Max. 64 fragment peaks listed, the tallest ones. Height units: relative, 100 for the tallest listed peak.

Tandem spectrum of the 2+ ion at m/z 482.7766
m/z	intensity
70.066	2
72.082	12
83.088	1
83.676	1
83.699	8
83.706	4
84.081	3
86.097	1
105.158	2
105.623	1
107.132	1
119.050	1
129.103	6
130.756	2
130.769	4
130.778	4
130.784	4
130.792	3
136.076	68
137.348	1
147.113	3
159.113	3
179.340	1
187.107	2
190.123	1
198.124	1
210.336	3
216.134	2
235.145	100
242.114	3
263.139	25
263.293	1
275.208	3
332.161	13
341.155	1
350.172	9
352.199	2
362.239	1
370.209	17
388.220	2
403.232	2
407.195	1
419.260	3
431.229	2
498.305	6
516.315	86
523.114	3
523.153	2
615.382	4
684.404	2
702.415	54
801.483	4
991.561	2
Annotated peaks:
- P immonium, 70.066
- V immonium, 72.082
- K-NH3 immonium, 84.081
- y1-H2O, 129.103
- Y immonium, 136.076
- y1, 147.113
- int VS-CO, 159.113
- int VS, 187.107
- int SK-H2O, 198.124
- int SK, 216.134
- a2, 235.145
- int PGS, 242.114
- b2, 263.139
- y2, 275.208
- b3-H2O, 332.161
- b3, 350.172
- y3, 362.239
- int PGSK, 370.209
- y4, 419.260
- b4-H2O, 431.229
- y5-H2O, 498.305
- y5, 516.315
- y6, 615.382
- y7-H2O, 684.404
- y7, 702.415
- y8, 801.483
Putative peptide: YVSVPGSKK
How sure: 0.99
Modifications: none; Molecular formula: C44H73N11O13; Calculated monoisotopic mass: 963.5389 Da; Matched intensity: 88%; Backbone bonds with an ion: 8 of 8; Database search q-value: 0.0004; Protein: Thioredoxin-interacting protein (TXNIP, Q9H3M7); Location: 279-287; Neutral mass: 963.539 Da; Residues the ladder does not order: none

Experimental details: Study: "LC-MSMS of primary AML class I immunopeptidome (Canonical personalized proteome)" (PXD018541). Source organism: Homo sapiens. The sample: material: leukemic blasts; clinical group: acute myeloid leukemia; extract: MHC class I peptides. The experiment did not involve protease digestion of the sample. Acquisition was done on Q Exactive HF.